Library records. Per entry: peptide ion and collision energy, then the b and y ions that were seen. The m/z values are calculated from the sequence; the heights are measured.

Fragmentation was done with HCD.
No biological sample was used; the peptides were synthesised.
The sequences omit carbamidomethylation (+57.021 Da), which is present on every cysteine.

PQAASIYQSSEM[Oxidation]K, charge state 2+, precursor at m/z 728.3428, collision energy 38
(147.113, 103) (y1),
(226.119, 999) (b2),
(294.148, 191) (y2),
(297.156, 542) (b3),
(368.193, 166) (b4),
(423.191, 36) (y3),
(455.225, 67) (b5),
(510.223, 108) (y4),
(568.309, 37) (b6),
(597.255, 160) (y5),
(725.313, 56) (y6),
(731.372, 14) (b7),
(859.431, 12) (b8),
(888.377, 101) (y7),
(1001.461, 15) (y8),
(1088.493, 37) (y9),
(1159.530, 28) (y10),
(1230.567, 41) (y11)

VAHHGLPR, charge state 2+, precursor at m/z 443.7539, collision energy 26
(171.113, 44) (b2),
(175.119, 102) (y1),
(272.172, 74) (y2),
(290.172, 266) (y5++),
(308.172, 392) (b3),
(358.701, 999) (y6++),
(385.256, 21) (y3),
(394.220, 323) (y7++),
(442.277, 521) (y4),
(445.231, 86) (b4),
(579.336, 775) (y5),
(615.336, 55) (b6),
(716.395, 80) (y6)

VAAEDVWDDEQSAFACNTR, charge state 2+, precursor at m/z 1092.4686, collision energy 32
(171.113, 222) (b2),
(175.119, 102) (y1),
(242.150, 191) (b3),
(276.167, 66) (y2),
(371.193, 86) (b4),
(390.210, 137) (y3),
(486.219, 442) (b5),
(550.240, 342) (y4),
(585.288, 148) (b6),
(621.277, 475) (y5),
(768.346, 465) (y6),
(771.367, 81) (b7),
(800.328, 17) (y13++),
(839.383, 283) (y7),
(886.394, 31) (b8),
(926.415, 480) (y8),
(1001.421, 27) (b9),
(1054.474, 334) (y9),
(1183.516, 330) (y10),
(1298.543, 454) (y11),
(1413.570, 748) (y12),
(1599.649, 999) (y13),
(1698.718, 138) (y14),
(1813.745, 102) (y15)

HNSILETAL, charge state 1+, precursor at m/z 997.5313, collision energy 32
(252.109, 999) (b2),
(339.141, 671) (b3),
(452.225, 578) (b4),
(565.309, 370) (b5),
(694.352, 390) (b6),
(866.437, 133) (b8)

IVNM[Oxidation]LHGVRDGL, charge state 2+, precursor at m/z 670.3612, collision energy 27
(132.102, 47) (y1),
(213.160, 182) (b2),
(327.203, 173) (b3),
(377.204, 53) (y7++),
(460.251, 282) (y4),
(474.238, 255) (b4),
(507.263, 94) (y9++),
(518.790, 192) (b9++),
(559.320, 180) (y5),
(564.285, 999) (y10++),
(576.303, 345) (b10++),
(587.322, 150) (b5),
(604.814, 157) (b11++),
(613.819, 616) (y11++),
(616.341, 760) (y6),
(724.381, 268) (b6),
(753.400, 757) (y7),
(781.403, 76) (b7),
(866.484, 268) (y8),
(880.471, 154) (b8),
(1013.520, 84) (y9),
(1036.572, 37) (b9),
(1127.563, 273) (y10),
(1151.599, 39) (b10)

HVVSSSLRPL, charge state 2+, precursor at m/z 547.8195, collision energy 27
(229.155, 44) (y2),
(237.135, 766) (b2),
(336.203, 112) (b3),
(385.256, 9) (y3),
(423.235, 23) (b4),
(433.746, 74) (b8++),
(479.290, 2) (y9++),
(482.272, 4) (b9++),
(498.340, 10) (y4),
(510.267, 9) (b5),
(585.372, 26) (y5),
(597.299, 4) (b6),
(672.404, 49) (y6),
(710.383, 5) (b7),
(759.436, 241) (y7),
(858.504, 999) (y8),
(866.484, 24) (b8),
(957.573, 168) (y9)

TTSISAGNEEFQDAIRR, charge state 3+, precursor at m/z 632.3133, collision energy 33
(203.103, 166) (b2),
(258.174, 16) (y4++),
(290.135, 26) (b3),
(315.688, 2) (y5++),
(331.220, 3) (y2),
(379.717, 2) (y6++),
(403.219, 3) (b4),
(444.304, 3) (y3),
(453.251, 37) (y7++),
(490.251, 3) (b5),
(515.341, 110) (y4),
(517.773, 39) (y8++),
(582.294, 16) (y9++),
(630.368, 9) (y5),
(639.315, 29) (y10++),
(667.826, 227) (y11++),
(703.345, 237) (y12++),
(732.352, 3) (b8),
(746.861, 999) (y13++),
(758.427, 4) (y6),
(803.403, 233) (y14++),
(846.919, 794) (y15++),
(897.442, 28) (y16++),
(905.495, 12) (y7),
(1034.538, 5) (y8)

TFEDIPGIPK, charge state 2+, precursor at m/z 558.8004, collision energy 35
(147.113, 267) (y1),
(244.166, 999) (y2),
(249.123, 544) (b2),
(256.166, 56) (y5++),
(357.250, 35) (y3),
(378.166, 44) (b3),
(414.271, 32) (y4),
(493.193, 142) (b4),
(508.277, 45) (y9++),
(511.324, 646) (y5),
(606.277, 21) (b5),
(624.408, 176) (y6),
(739.435, 218) (y7),
(760.351, 23) (b7),
(868.477, 443) (y8),
(1015.546, 23) (y9)

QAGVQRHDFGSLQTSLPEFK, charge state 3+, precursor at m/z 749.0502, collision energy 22
(147.113, 405) (y1),
(200.103, 210) (b2),
(294.181, 806) (y2),
(446.723, 373) (b8++),
(520.277, 999) (y4),
(548.768, 252) (b10++),
(592.284, 435) (b11++),
(648.826, 609) (b12++),
(712.855, 863) (b13++),
(720.393, 819) (y6),
(763.379, 563) (b14++),
(821.440, 867) (y7),
(863.437, 335) (b16++),
(945.479, 482) (y16++),
(976.485, 770) (b18++),
(1023.524, 846) (y18++)

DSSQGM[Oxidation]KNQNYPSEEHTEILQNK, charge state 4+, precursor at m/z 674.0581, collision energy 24
(147.113, 10) (y1),
(203.066, 67) (b2),
(261.156, 21) (y2),
(290.098, 9) (b3),
(389.214, 11) (y3),
(418.157, 17) (b4),
(432.679, 15) (b8++),
(475.178, 12) (b5),
(475.572, 97) (y12+++),
(496.709, 49) (b9++),
(502.298, 15) (y4),
(529.927, 17) (y13+++),
(553.730, 101) (b10++),
(556.291, 12) (y9++),
(610.627, 7) (y15+++),
(615.382, 12) (y5),
(620.812, 9) (y10++),
(622.214, 11) (b6),
(635.262, 162) (b11++),
(648.641, 11) (y16+++),
(664.328, 48) (y11++),
(691.340, 36) (y17+++),
(712.854, 999) (y12++),
(740.351, 36) (y18+++),
(744.425, 14) (y6),
(759.359, 237) (y19+++),
(794.386, 151) (y13++),
(802.045, 62) (y20+++),
(831.055, 101) (y21+++),
(845.473, 20) (y7),
(851.408, 94) (y14++),
(860.066, 6) (y22+++),
(864.352, 17) (b8),
(915.437, 11) (y15++),
(972.458, 19) (y16++),
(982.532, 10) (y8),
(992.410, 10) (b9),
(1036.506, 6) (y17++),
(1106.453, 27) (b10),
(1111.574, 7) (y9),
(1269.516, 18) (b11)

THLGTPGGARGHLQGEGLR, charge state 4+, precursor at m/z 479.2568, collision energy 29
(175.119, 55) (y1),
(239.114, 624) (b2),
(330.177, 28) (y6++),
(345.224, 72) (y3),
(352.198, 199) (b3),
(381.532, 29) (b12+++),
(386.719, 67) (y7++),
(409.219, 22) (b4),
(419.227, 26) (b13+++),
(461.913, 91) (b14+++),
(468.920, 999) (y14+++),
(474.754, 144) (b10++),
(502.603, 118) (y15+++),
(503.265, 42) (b11++),
(510.267, 53) (b5),
(521.610, 162) (y16+++),
(523.934, 20) (b16+++),
(531.289, 363) (y5),
(559.304, 364) (y17+++),
(571.794, 233) (b12++),
(604.991, 26) (y18+++),
(625.839, 48) (y12++),
(628.336, 83) (b13++),
(654.350, 156) (y13++),
(659.347, 125) (y6),
(702.876, 430) (y14++),
(753.400, 45) (y15++),
(781.911, 109) (y16++)